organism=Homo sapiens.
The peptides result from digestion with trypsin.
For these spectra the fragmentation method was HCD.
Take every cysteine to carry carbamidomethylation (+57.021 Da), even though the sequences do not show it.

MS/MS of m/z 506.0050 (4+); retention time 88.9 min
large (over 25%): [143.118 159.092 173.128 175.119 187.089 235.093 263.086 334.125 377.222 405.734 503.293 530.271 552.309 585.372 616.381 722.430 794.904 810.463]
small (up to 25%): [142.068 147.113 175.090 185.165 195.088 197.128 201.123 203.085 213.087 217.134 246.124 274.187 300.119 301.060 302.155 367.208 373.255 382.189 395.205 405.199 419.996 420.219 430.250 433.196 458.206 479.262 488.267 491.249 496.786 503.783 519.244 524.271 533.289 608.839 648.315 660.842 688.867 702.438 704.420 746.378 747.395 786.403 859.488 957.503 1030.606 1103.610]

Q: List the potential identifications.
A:
1) MMAVPDSWPFHHPVNKK: very strong

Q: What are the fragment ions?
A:
159.092	immonium W
552.309	y9^2
585.372	y5
794.904	y13^2
334.125	b3
530.271	y13^3
235.093	a2
722.430	y6
263.086	b2
300.119	internal PDS
213.087	internal PD
430.250	y7^2
203.085	internal MA
1103.610	y9
859.488	y7
197.128	internal VP
519.244	internal PFHH
746.378	y12^2
433.196	b4
147.113	y1
382.189	internal PFH
688.867	y11^2
175.090	internal MA-CO
405.199	a4
503.783	y8^2
302.155	internal MAV

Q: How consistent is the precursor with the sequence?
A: Calculated m/z 506.0026 implies an error of +4.8 ppm.

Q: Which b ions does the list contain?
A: b2, b3 and b4.